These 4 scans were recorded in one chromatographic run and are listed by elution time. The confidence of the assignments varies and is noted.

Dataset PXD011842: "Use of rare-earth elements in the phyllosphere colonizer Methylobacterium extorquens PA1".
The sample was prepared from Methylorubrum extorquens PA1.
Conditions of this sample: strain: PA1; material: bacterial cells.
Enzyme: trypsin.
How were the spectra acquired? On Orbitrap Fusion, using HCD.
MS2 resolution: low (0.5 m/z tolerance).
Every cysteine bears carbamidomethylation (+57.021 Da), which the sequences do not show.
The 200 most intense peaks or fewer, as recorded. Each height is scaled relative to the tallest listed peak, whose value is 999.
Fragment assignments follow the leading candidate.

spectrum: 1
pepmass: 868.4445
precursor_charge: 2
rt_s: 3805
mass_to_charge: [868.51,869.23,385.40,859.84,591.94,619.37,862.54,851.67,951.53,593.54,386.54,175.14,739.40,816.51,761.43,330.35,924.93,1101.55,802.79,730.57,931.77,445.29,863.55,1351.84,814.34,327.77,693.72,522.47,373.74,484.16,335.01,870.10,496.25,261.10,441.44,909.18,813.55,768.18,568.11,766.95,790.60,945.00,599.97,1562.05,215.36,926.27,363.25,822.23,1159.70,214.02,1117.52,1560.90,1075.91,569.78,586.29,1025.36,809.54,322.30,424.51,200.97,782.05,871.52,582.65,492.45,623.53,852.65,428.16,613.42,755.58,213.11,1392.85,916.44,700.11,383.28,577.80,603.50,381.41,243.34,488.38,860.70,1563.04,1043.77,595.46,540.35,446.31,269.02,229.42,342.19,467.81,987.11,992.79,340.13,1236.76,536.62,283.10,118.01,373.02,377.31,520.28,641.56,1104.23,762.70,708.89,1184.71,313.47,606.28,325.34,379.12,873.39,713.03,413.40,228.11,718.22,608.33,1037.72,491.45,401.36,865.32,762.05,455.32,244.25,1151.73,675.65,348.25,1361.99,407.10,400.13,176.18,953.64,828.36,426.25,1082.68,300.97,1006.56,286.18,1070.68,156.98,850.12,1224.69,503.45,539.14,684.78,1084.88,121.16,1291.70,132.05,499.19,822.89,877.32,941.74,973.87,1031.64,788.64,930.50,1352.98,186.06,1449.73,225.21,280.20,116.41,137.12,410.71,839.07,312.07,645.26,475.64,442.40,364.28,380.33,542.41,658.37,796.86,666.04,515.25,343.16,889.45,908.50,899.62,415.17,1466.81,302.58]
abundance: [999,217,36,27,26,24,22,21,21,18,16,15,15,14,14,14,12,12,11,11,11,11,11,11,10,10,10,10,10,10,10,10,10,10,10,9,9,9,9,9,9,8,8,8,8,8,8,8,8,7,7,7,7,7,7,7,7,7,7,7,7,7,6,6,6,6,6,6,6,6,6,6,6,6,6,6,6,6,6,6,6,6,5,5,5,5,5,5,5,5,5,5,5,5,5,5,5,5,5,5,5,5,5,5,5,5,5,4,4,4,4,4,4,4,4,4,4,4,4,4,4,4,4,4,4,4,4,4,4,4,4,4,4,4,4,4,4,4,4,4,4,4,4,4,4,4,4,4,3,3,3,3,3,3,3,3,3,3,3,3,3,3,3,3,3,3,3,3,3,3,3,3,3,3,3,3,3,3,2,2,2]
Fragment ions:
175.14 → y1
488.38 → y4
828.36 → y7
415.17 → y7++
899.62 → y8
1117.52 → y10
1351.84 → y12
1466.81 → y13
385.40 → b3
619.37 → b5
908.50 → b8
1037.72 → b9
1151.73 → b10
520.28 → a4
859.84 → prec-H2O++
1352.98 → y12 13C
Candidate: RIDYAFAAENPLAER (prob. 0.70)

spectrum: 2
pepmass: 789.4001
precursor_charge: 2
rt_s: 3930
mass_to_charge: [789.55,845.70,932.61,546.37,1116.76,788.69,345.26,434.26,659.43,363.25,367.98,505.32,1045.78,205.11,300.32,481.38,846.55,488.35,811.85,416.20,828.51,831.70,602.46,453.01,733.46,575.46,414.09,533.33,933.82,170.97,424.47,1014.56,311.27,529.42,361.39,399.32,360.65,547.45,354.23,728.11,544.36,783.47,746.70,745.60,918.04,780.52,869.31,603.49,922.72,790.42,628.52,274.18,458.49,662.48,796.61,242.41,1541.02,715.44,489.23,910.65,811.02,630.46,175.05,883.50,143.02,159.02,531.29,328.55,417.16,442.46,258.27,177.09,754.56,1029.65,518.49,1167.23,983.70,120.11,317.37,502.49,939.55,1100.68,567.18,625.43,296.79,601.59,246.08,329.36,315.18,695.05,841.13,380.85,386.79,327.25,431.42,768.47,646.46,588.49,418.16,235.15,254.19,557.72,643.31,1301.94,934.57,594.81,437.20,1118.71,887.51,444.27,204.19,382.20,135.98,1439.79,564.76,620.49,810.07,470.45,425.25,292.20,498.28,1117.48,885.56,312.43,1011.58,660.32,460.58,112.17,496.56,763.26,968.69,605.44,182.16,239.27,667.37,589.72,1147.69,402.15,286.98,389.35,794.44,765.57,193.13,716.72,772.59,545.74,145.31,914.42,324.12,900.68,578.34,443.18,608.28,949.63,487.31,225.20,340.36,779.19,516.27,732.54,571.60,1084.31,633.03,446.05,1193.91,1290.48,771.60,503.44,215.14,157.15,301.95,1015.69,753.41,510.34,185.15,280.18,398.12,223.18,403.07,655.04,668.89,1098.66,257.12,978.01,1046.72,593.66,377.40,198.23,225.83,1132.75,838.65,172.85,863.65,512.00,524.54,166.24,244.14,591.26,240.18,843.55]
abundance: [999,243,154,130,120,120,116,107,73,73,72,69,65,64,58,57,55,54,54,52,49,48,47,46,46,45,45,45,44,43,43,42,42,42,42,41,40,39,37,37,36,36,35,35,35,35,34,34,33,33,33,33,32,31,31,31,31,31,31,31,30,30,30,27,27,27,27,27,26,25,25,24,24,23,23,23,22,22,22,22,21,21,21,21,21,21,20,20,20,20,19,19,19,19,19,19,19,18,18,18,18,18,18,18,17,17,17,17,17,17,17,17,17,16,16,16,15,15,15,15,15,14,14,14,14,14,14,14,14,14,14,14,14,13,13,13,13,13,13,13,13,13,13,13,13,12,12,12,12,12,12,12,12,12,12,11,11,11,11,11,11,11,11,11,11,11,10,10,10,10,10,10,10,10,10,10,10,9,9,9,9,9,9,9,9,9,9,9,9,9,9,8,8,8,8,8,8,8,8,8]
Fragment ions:
175.05 → y1
361.39 → y3
546.37 → y5
659.43 → y6
845.70 → y8
932.61 → y9
1045.78 → y10
1116.76 → y11
205.11 → b2
292.20 → b3
363.25 → b4
533.33 → b6
646.46 → b7
733.46 → b8
529.42 → y5-NH3
828.51 → y8-NH3
1098.66 → y11-H2O
274.18 → b3-H2O
345.26 → b4-H2O
444.27 → b5-H2O
628.52 → b7-H2O
715.44 → b8-H2O
772.59 → b9-H2O
1014.56 → b11-H2O
177.09 → a2
434.26 → a5
505.32 → a6
780.52 → prec-H2O++
120.11 → imm(F)
547.45 → y5 13C
660.32 → y6 13C
846.55 → y8 13C
1015.69 → b11-H2O 13C
1046.72 → y10 13C
Candidate: GFSAVALSGELGQGER (prob. 0.99)
Share of listed intensity explained: 30%

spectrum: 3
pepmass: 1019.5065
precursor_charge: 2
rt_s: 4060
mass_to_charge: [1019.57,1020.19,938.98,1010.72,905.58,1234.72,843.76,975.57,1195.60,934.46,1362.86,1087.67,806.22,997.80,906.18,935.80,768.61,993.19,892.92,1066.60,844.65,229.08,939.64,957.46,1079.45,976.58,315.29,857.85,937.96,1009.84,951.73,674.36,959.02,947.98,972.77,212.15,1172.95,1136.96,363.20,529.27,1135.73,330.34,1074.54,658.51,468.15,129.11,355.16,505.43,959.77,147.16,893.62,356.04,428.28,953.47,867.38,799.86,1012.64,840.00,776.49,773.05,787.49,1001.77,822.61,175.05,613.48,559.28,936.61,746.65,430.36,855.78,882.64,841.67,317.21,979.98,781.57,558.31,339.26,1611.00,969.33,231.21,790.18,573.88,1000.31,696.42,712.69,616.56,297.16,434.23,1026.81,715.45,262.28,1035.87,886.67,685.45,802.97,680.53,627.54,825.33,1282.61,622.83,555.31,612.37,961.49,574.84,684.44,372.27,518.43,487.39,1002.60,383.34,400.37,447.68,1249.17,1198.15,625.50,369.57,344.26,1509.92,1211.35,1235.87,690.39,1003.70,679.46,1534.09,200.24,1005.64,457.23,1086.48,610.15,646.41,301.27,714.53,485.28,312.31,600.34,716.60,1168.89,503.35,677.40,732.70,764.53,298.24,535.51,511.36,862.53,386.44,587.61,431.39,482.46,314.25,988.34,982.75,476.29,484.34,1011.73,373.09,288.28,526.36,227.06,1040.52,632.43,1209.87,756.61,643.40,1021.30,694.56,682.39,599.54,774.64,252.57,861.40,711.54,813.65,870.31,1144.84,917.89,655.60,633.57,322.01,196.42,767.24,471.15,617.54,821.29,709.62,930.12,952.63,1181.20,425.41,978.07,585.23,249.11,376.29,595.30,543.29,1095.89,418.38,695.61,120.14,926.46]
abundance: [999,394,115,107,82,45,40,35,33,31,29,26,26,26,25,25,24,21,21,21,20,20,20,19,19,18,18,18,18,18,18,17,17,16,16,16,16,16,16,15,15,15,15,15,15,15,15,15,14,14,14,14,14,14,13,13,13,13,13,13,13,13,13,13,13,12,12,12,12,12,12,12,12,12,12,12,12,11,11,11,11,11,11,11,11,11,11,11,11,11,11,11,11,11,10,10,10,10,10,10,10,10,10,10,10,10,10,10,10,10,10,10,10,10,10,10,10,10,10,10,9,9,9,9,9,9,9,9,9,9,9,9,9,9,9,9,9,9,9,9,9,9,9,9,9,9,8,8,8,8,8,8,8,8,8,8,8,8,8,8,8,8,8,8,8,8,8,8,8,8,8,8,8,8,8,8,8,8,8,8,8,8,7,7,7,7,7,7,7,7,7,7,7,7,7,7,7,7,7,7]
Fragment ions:
147.16 → y1
262.28 → y2
363.20 → y3
434.23 → y4
505.43 → y5
746.65 → y7
843.76 → y8
972.77 → y9
1087.67 → y10
1234.72 → y11
1362.86 → y12
1509.92 → y13
1611.00 → y14
806.22 → y14++
905.58 → y16++
229.08 → b2
428.28 → b4
529.27 → b5
951.73 → b8
1066.60 → b9
1195.60 → b10
511.36 → b5-H2O
658.51 → b6-H2O
787.49 → b7-NH3
934.46 → b8-NH3
400.37 → a4
776.49 → a7
1010.72 → prec-H2O++
120.14 → imm(F)
844.65 → y8 13C
952.63 → b8 13C
1235.87 → y11 13C
Candidate: LDAQTFKFDEPLQAATDK (prob. 0.99)
Share of listed intensity explained: 18%
From protein: Transaldolase (tal, A0AAX3WE21)

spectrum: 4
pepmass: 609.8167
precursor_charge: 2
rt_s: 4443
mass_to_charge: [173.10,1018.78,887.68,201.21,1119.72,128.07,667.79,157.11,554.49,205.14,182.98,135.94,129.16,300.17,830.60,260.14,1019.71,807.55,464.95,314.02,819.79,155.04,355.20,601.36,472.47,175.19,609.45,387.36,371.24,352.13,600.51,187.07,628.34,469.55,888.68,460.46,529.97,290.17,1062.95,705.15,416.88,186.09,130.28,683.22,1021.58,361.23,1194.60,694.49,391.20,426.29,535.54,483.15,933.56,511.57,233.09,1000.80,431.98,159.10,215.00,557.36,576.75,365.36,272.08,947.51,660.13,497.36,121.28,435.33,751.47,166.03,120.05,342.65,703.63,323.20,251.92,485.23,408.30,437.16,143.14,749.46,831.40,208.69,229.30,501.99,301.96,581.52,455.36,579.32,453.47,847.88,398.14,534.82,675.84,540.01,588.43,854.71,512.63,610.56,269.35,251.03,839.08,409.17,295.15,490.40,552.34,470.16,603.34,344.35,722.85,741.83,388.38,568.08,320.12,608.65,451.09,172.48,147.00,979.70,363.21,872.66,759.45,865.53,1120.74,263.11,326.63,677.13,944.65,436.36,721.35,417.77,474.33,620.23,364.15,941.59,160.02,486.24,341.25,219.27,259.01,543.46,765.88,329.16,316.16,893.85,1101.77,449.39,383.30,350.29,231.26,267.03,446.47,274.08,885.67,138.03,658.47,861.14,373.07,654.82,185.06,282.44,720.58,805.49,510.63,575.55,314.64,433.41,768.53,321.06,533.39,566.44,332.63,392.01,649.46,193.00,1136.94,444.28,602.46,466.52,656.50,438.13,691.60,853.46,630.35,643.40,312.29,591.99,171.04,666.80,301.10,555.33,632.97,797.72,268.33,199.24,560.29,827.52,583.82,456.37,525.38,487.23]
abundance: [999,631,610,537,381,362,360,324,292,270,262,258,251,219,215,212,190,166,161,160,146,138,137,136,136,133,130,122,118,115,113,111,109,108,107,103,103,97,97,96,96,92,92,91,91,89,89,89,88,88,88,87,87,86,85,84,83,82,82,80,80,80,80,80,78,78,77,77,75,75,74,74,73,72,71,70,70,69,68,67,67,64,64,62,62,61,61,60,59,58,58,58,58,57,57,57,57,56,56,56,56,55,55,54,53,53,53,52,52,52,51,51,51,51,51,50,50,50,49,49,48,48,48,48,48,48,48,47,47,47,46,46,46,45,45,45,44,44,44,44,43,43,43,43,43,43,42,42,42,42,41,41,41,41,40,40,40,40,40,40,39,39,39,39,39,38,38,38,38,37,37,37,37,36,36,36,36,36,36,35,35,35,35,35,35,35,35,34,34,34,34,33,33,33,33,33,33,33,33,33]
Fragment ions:
260.14 → y2
391.20 → y3
554.49 → y4
667.79 → y5
830.60 → y6
887.68 → y7
1018.78 → y8
1119.72 → y9
201.21 → b2
552.34 → b5
371.24 → b4-H2O
941.59 → b8-H2O
173.10 → a2
361.23 → a4
555.33 → y4 13C
888.68 → y7 13C
1019.71 → y8 13C
1120.74 → y9 13C
Candidate: VTMGYIYMLK (prob. 0.99)
Share of listed intensity explained: 28%
From protein: DNA-directed RNA polymerase subunit beta (rpoB, A9W8N8)